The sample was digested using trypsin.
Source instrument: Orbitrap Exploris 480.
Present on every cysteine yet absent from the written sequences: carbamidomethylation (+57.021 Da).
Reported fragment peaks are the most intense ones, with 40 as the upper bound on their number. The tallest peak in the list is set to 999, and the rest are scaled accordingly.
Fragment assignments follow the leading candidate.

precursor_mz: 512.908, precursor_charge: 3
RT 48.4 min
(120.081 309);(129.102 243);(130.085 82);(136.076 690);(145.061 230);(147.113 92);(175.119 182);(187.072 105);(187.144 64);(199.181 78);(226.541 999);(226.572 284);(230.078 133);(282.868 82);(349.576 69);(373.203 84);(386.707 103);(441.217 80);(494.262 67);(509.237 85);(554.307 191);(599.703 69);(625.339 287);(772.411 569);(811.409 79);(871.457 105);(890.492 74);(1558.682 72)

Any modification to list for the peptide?
No modifications to list.

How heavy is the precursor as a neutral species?
1535.702 Da = 3 × (m/z − 1.00728).

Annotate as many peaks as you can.
ion	m/z
y1 +R	175.119
y3 +HE	441.217
y4 +L	554.307
y5 +A	625.339
y6 +F	772.411
y6++	386.707
b2 +SG	145.061
GE internal	187.072
DN internal	230.078
immonium F	120.081
immonium Y	136.076

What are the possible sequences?
SGEYDNVFALHER
Confidence: 99%

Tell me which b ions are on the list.
b2.

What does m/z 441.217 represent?
m/z: 441.217 | Ion: y3 | Description: the last 3 residues (HER), charge 1+

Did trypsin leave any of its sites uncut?
None.

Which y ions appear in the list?
y1, y3, y4, y5 and y6.